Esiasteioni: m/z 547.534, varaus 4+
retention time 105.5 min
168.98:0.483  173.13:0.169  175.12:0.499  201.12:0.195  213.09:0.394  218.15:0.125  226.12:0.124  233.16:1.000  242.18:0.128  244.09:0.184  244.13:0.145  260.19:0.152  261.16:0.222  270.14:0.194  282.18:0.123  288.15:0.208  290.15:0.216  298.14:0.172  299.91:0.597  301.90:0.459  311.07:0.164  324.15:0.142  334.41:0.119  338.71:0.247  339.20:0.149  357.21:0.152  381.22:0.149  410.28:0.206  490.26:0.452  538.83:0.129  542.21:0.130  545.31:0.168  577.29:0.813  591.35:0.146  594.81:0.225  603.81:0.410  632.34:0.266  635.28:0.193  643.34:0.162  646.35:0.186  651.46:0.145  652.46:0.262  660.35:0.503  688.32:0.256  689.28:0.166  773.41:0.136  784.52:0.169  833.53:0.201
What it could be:
1. SSILQHERPASLYQSSIDR [90%]
PTMs: none
Monoisotopic mass: 2186.1080 Da
Matched intensity: 31%
Backbone bonds with an ion: 7 of 18
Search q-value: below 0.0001
Neutral mass: 2186.107 Da
Peak labels: 175.12 y1, 270.14 b3-H2O, 288.15 b3, 290.15 y2, 490.26 y4, 577.29 y5, 594.81 b11-H2O²⁺, 603.81 b11²⁺, 660.35 b12²⁺, 688.32 y6-NH3

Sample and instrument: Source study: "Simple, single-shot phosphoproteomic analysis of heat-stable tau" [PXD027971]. The study's record names Macaca mulatta and Rattus norvegicus. Sample details: material: dorsolateral prefrontal cortex; time: 7 years of age; age group: young; extract: heat-stable fraction, total lysate (unenriched). Protein cleavage by trypsin. These spectra were measured on Q Exactive.